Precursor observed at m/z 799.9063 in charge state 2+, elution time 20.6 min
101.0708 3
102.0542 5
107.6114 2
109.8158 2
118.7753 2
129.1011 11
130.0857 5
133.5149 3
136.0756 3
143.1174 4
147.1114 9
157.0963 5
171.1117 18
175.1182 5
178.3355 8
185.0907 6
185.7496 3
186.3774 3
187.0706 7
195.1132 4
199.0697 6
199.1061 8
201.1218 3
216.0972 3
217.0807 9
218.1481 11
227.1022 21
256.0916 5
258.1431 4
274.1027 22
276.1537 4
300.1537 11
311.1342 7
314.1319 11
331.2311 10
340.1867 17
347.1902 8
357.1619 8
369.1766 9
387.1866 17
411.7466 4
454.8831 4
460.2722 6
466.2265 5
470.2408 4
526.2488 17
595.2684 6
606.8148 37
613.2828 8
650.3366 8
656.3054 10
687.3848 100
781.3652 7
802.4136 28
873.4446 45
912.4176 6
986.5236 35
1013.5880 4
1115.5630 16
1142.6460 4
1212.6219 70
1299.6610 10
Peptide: LGESPELADPC[+57.0215]VLAK
ID confidence: high, 99%
Next best: none close
Modifications: carbamidomethylation on C11
Calculated monoisotopic mass: 1597.8022 Da
Matched intensity: 85%
Organism: Homo sapiens
Observed mass: 1597.798 Da
Order not fixed by the main ion series: L1-G2, P10-V12
Ions assigned: y1 (147.1114); y2 (218.1481); y3 (331.2311); y6 (687.3848); y7 (802.4136); y8 (873.4446); y9 (986.5236); y10 (1115.5630); y11 (1212.6219); y11^2 (606.8148); y12 (1299.6610); y12^2 (650.3366); b2 (171.1117); b3 (300.1537); b4 (387.1866); b6 (613.2828); b9 (912.4176); y1-H2O (129.1011); y1-NH3 (130.0857); y2-NH3 (201.1218); b4-H2O (369.1766); b5-H2O (466.2265); b6-H2O (595.2684); a2 (143.1174); SP-CO internal (157.0963); SP internal (185.0907); GE internal (187.0706); ES-H2O internal (199.0697); PE-CO internal (199.1061); ES internal (217.0807); PE internal (227.1022); GES-H2O internal (256.0916); GES internal (274.1027); ESP internal (314.1319); PEL internal (340.1867); PC[+57.0215]VL internal (470.2408); PELAD internal (526.2488); imm. E (102.0542)

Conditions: Sample species: Homo sapiens. Conditions of this sample: material: sperm; extract: acid-extracted protamines, gel bands of protamine 1 and 2. The protein sample was treated with trypsin for digestion. Spectra from Orbitrap Fusion Lumos.